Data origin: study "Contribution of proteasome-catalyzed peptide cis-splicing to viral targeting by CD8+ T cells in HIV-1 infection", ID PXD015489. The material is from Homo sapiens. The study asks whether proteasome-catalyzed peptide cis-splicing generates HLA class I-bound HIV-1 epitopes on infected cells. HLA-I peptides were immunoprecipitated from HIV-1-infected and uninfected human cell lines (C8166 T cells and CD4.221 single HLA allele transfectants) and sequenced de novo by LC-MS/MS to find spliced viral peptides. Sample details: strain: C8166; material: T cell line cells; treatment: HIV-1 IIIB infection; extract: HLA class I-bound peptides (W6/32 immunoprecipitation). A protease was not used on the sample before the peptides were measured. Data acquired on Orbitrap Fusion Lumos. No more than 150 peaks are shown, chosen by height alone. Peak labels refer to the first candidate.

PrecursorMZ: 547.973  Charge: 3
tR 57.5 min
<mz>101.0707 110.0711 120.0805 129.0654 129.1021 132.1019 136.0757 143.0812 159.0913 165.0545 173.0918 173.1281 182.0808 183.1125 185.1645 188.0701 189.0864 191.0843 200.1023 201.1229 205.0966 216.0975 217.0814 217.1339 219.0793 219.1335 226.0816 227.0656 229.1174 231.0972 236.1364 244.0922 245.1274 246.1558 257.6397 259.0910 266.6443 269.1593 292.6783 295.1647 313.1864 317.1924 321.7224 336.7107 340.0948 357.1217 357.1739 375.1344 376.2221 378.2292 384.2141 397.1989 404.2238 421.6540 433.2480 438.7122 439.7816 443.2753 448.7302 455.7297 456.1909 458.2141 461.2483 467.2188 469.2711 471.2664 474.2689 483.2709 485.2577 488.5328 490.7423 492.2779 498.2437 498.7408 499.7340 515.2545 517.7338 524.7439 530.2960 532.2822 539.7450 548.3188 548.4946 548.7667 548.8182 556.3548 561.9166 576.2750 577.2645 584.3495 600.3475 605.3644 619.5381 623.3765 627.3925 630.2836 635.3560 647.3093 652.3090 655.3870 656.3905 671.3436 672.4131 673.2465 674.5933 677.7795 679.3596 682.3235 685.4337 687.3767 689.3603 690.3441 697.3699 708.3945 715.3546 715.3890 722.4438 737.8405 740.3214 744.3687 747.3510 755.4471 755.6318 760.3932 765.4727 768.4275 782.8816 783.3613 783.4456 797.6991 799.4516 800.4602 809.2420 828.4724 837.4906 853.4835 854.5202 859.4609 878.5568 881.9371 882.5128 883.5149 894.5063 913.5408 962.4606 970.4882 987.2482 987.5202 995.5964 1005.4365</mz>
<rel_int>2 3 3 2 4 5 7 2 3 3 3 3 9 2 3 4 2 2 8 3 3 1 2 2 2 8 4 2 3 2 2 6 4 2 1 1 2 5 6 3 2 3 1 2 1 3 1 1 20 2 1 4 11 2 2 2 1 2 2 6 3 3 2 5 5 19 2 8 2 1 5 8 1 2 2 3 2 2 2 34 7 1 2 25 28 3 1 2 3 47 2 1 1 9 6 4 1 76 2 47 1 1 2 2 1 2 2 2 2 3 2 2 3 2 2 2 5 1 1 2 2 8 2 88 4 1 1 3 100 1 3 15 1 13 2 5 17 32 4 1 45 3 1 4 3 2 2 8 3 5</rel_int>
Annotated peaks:
m/z 101.0707: Q immonium
m/z 173.1281: int. SI-CO
m/z 183.1125: int. SI-H2O
m/z 200.1023: int. AQ
m/z 201.1229: int. SI
m/z 216.0975: int. QS
m/z 229.1174: int. LD
m/z 236.1364: b4(2+)
m/z 244.0922: int. DQ
m/z 246.1558: y2
m/z 257.6397: y5-H2O(2+)
m/z 266.6443: y5(2+)
m/z 292.6783: b5(2+)
m/z 313.1864: int. LAQ
m/z 317.1924: y3
m/z 357.1739: int. LDQ
m/z 404.2238: y4
m/z 433.2480: b8-NH3(2+)
m/z 471.2664: b4
m/z 485.2577: y9-H2O(2+)
m/z 515.2545: y5-NH3
m/z 532.2822: y5
m/z 556.3548: a5
m/z 584.3495: b5
m/z 627.3925: a6
m/z 630.2836: y6-NH3
m/z 647.3093: y6
m/z 655.3870: b6
m/z 656.3905: b6+i
m/z 755.4471: a7
m/z 760.3932: y7
m/z 783.4456: b7
m/z 854.5202: a8
m/z 859.4609: y8
m/z 882.5128: b8
m/z 883.5149: b8+i
m/z 970.4882: y9-NH3
m/z 987.5202: y9
m/z 995.5964: b9
Peptide call: RNSILAQVLDQSARA
Estimated confidence: very high
Modified residues: none
Monoisotopic mass: 1640.8958 Da
Intensity explained: 61%
Backbone bonds with an ion: 10 of 14
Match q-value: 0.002
Organism: Homo sapiens
Observed mass: 1640.897 Da
Residues whose order the peaks leave open: R1-I4, R14-A15